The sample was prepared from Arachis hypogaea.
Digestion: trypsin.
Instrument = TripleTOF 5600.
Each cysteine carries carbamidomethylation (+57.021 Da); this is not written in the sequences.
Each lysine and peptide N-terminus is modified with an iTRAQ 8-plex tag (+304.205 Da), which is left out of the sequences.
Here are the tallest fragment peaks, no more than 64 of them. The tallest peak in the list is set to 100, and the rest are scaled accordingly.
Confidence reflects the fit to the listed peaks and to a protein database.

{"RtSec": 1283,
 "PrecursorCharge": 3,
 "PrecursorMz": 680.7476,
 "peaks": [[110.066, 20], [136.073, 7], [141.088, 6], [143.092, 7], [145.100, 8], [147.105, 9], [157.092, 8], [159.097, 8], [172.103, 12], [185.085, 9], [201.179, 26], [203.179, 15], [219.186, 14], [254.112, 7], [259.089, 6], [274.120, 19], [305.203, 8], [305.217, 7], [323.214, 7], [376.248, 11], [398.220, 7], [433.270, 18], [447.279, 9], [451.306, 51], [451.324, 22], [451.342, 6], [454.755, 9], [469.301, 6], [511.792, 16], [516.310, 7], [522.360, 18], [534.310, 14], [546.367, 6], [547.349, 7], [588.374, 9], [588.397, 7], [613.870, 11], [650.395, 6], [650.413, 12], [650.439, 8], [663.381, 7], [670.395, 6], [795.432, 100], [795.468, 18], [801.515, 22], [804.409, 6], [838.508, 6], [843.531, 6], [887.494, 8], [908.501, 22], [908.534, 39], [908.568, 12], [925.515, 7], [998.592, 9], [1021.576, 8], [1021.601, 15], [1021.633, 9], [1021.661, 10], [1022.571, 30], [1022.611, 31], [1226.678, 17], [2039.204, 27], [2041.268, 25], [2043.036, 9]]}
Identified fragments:
y_2+ +HK 588.374
b_1+ +Q 433.270
b_6+ 998.592
b_9++ +IDI 670.395
b_11++ +LH 795.468
Likeliest peptide: QIITTHIDILHK
Assignment confidence: 0.90
Precursor mass error: -7.0 ppm
Share of listed intensity explained: 7%
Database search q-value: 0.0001
Stretches of unproven order: I2-H6, I7-I9
Further peaks fit a co-eluting peptide: AASFNIIPSSTGAAK (3+), giving y_4+ 650.413, b_5+ 795.432, b_7+ 1021.601, y_8+ 1022.571